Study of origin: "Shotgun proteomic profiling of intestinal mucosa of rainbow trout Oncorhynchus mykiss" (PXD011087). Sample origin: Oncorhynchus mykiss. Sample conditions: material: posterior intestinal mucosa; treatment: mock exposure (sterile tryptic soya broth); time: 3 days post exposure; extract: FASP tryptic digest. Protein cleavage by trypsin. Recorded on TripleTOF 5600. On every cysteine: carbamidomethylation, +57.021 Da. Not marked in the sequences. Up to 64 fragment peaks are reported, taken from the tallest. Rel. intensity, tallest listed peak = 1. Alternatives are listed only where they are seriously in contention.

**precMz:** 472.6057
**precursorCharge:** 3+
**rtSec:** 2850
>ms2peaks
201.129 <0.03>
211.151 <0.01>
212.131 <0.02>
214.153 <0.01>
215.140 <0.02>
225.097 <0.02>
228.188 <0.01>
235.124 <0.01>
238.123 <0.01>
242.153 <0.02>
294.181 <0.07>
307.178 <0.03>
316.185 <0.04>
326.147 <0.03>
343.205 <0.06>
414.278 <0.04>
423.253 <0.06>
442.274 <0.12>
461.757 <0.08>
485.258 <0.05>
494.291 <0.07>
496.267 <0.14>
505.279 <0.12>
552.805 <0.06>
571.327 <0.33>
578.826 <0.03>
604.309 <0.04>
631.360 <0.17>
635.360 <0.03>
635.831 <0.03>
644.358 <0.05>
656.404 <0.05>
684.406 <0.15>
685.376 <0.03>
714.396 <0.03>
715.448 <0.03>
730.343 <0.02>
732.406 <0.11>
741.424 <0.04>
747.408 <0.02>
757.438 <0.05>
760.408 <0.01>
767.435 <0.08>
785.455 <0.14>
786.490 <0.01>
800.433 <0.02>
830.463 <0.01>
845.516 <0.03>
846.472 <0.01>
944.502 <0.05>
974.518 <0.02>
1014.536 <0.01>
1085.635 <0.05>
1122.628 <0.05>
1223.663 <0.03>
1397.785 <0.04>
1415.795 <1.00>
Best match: RVSVELTHSLFK [99%]
Chemical formula: C64H106N18O18
Calculated monoisotopic mass: 1414.7932 Da
Error: +1.4 ppm
Explained intensity: 52%
Bond coverage: 9 of 11
Neutral mass: 1414.795 Da
Order taken from the database: R1-S3
Peaks accounted for: internal LT 215.140, internal HS 225.097, y(2) 294.181, y(5)-H2O++ 307.178, y(5)++ 316.185, internal THS 326.147, b(3) 343.205, y(7)++ 423.253, b(4) 442.274, b(8)++ 461.757, y(4) 494.291, b(9)-H2O++ 496.267, b(9)++ 505.279, b(10)-H2O++ 552.805, b(5) 571.327, y(5) 631.360, b(11)++ 635.360, b(6) 684.406, y(6)-H2O 714.396, y(6) 732.406, b(7)-H2O 767.435, b(7) 785.455, y(8) 974.518, b(10) 1122.628